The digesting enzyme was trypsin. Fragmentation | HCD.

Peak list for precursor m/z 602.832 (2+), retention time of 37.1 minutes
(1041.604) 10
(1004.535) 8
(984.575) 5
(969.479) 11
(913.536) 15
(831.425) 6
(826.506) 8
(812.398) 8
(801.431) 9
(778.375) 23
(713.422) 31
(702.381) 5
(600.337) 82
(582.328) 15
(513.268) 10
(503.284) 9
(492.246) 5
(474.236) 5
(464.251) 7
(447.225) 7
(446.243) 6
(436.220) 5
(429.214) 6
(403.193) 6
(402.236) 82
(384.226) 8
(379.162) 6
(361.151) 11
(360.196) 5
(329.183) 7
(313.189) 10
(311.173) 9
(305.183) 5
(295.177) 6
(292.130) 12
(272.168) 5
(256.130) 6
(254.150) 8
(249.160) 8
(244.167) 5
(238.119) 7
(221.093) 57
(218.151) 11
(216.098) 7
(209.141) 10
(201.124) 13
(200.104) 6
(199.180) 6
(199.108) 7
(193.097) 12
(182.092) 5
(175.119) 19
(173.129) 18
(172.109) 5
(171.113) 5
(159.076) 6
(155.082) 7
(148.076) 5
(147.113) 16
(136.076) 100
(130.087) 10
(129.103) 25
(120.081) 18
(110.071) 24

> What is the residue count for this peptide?
The peptide is 12 residues long.

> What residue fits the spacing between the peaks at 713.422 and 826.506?
The separation is 113.084, consistent with leucine or isoleucine (L/I) at residue mass 113.084.

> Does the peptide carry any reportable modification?
Modifications to report: none.

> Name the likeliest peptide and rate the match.
YGASLLPTPSAK
Confidence: 0.99

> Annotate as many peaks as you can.
y1-H2O at 129.103, y1-NH3 at 130.087, Imm-Y at 136.076, y1 at 147.113, internal AS at 159.076, internal PT-CO at 171.113, a2 at 193.097, internal PT at 199.108, y2-NH3 at 201.124, internal GAS at 216.098, y2 at 218.151, b2 at 221.093, internal PSA-H2O at 238.119, internal PSA at 256.130, b3 at 292.130, y3 at 305.183, internal GASL at 329.183, b4-H2O at 361.151, b4 at 379.162, y4-H2O at 384.226, y4 at 402.236, a5 at 464.251, b5-H2O at 474.236, b5 at 492.246, y5 at 503.284, y6-H2O at 582.328, y6 at 600.337, b7 at 702.381, y7 at 713.422, y8 at 826.506, y9 at 913.536, y10 at 984.575, y11 at 1041.604

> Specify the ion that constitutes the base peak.
What appears at m/z 136.076 is Imm-Y, namely the immonium ion of tyrosine.

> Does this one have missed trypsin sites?
Count: 0.

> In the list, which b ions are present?
b2, b3, b4, b5 and b7.